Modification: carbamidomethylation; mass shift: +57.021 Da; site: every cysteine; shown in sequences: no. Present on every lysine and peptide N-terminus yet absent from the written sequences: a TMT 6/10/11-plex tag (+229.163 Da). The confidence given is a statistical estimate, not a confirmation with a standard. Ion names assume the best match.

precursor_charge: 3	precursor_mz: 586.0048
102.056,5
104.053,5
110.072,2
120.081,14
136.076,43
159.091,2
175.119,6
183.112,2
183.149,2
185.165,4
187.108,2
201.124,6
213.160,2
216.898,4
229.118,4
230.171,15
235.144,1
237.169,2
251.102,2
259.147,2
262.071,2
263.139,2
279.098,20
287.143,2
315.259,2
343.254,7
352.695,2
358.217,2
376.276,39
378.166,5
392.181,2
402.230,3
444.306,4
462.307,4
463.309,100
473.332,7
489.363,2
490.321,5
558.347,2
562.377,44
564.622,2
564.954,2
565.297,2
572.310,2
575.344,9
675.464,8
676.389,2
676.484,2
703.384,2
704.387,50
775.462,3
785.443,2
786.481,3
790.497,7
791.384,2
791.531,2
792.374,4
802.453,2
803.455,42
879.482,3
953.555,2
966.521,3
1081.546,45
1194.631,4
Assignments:
* 102.06 = immonium E
* 104.05 = immonium M
* 136.08 = immonium Y
* 185.17 = internal LV-CO
* 187.11 = internal VS
* 201.12 = internal EV-CO
* 213.16 = internal LV
* 229.12 = internal EV
* 230.17 = cleaved tag
* 235.14 = internal VY-CO
* 251.10 = internal YD-CO
* 263.14 = internal VY
* 279.10 = internal YD
* 315.26 = a1+
* 343.25 = b1+
* 376.28 = y1+
* 378.17 = internal VYD
* 392.18 = internal EVY
* 444.31 = b2+
* 463.31 = y2+
* 562.38 = y3+
* 575.34 = b3+
* 675.46 = y4+
* 676.39 = a4+
* 704.39 = b4+
* 775.46 = a5+
* 785.44 = b5-H2O+
* 790.50 = y5+
* 803.46 = b5+
* 953.56 = y6+
* 966.52 = b6+
* 1081.55 = b7+
* 1194.63 = b8+
Sequence: ITMEVYDLVSK, 0.99
Chemical formula: C74[13C]8H136N14[15N]2O23S
Monoisotopic mass: 1754.9894 Da
Mass error: +1.8 ppm
Matched intensity: 84%
Bond coverage: 10 of 10
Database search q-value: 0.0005
Protein match: CD48 antigen (Cd48, P10252)
Protein's organism: Rattus norvegicus

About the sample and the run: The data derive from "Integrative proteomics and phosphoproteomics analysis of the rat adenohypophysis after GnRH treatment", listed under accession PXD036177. The sample under study is from Rattus norvegicus. Conditions of this sample: material: adenohypophysis; multiplexed conditions: negative control and GnRH (gonadorelin) treated. Digested with trypsin. Instrument: Q Exactive HF (fragmentation by HCD).